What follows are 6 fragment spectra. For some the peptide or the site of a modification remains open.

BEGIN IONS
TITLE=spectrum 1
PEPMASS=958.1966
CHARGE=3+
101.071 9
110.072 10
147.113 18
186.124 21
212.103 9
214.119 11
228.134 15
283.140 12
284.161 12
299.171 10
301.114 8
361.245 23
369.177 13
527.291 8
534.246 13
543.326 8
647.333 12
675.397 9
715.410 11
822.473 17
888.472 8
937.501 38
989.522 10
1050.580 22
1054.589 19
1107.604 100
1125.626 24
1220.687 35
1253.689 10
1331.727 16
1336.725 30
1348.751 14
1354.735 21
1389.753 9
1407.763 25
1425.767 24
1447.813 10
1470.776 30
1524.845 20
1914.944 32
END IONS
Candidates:
1) STLSGIRPEIAQTAVQLGIDFSNITIK, almost certain, 99%
Modifications: none
Molecular formula: C127H214N34O41
Mass error: -0.9 ppm
Observed mass: 2871.568 Da
Peak assignments:
y1: 147.113
y3: 361.245
y6: 675.397
y7: 822.473
y8: 937.501
y9: 1050.580
y10: 1107.604
y11: 1220.687
y12: 1348.751
y13: 1447.813
b7: 715.410
b10: 1054.589
b11: 1125.626
b12: 1253.689
b13: 1354.735
b14: 1425.767
b15: 1524.845
y12-NH3: 1331.727
b3-H2O: 284.161
b13-H2O: 1336.725
b14-H2O: 1407.763
internal VQ: 228.134
internal AVQ: 299.171
imm(Q): 101.071

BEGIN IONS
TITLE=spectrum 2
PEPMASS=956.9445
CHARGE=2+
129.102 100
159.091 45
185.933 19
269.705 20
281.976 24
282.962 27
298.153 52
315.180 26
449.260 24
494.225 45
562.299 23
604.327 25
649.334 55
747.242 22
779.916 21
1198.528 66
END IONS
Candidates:
1) KWNTNAGDDYVSNGPFK, highly likely, 90%
Modifications: none
Molecular formula: C85H121N23O28
Mass error: -0.4 ppm
Observed mass: 1911.874 Da
Peak assignments:
y5: 562.299
y6: 649.334
y11: 1198.528
b2: 315.180
y1-H2O: 129.102
b2-NH3: 298.153
imm(W): 159.091

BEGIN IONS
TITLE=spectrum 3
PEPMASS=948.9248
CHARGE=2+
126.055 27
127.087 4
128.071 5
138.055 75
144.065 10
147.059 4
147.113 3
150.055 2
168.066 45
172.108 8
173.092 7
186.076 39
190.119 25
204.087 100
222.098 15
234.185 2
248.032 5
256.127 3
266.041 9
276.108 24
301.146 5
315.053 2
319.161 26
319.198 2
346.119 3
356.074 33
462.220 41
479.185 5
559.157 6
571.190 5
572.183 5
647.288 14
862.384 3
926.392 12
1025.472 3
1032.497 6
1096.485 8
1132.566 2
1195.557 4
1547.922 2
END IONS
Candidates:
1) ENC[+71.0371]NGLVAVGGGSSM[+15.9949]DTAK, highly likely, 90%
Observed mass: 1895.835 Da
Peak assignments:
y1: 147.113
y3: 319.198
y10: 926.392
y11: 1025.472
y12: 1096.485
y13: 1195.557
y12-CH4SO: 1032.497
b5-H2O: 571.190
b5-NH3: 572.183

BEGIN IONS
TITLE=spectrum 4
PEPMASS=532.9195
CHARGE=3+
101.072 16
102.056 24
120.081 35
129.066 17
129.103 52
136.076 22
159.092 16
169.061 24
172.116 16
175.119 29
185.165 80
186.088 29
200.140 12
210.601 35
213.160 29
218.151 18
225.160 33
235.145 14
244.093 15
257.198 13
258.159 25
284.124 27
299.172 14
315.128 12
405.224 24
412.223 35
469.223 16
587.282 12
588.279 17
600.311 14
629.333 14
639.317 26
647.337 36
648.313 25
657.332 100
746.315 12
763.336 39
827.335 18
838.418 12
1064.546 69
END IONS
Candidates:
1) ERVSQGIDNEFM[Oxidation]R, highly likely, 90%
Modifications: oxidation on M12
Molecular formula: C65H105N21O24S
Mass error: +0.3 ppm
Observed mass: 1595.737 Da
Peak assignments:
y1: 175.119
y3: 469.223
y6: 827.335
b5: 600.311
b6: 657.332
y3-CH4SO: 405.224
y5-CH4SO: 648.313
y6-CH4SO: 763.336
b6-H2O: 639.317
a1: 102.056
a2: 258.159
a6: 629.333
internal QGI: 299.172
imm(Q): 101.072
imm(F): 120.081

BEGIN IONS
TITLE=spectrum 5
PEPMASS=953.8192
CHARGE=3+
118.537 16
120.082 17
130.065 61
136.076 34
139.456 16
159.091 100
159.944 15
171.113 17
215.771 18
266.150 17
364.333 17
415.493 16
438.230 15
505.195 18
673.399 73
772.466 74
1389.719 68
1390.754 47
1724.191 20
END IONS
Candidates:
1) C[+71.0371]GSSVGIASPPAVWSPYEDIVGTINIR, about even, 60%
Observed mass: 2858.436 Da
Peak assignments:
y6: 673.399
y7: 772.466
y12: 1389.719
internal GI: 171.113
internal PPA: 266.150
internal PYED: 505.195
imm(Y): 136.076
imm(W): 159.091

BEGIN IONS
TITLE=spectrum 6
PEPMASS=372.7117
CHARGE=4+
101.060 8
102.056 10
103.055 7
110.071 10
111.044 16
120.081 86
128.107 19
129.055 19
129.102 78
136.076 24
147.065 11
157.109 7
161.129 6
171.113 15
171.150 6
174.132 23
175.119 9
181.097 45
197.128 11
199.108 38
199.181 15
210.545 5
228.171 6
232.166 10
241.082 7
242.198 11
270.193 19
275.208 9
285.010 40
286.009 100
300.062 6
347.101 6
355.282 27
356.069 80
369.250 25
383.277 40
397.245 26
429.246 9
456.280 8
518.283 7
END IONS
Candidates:
1) RLLIEEGC[+71.0371]DIKK, highly likely, 90%
Observed mass: 1486.818 Da
Peak assignments:
y2: 275.208
b2: 270.193
b3: 383.277
y1-H2O: 129.102
a2: 242.198
a3: 355.282
imm(E): 102.056

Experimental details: Taxon: Bacillus subtilis subsp. subtilis str. 168. Digestion protease: trypsin. Mass spectrometer: Q Exactive.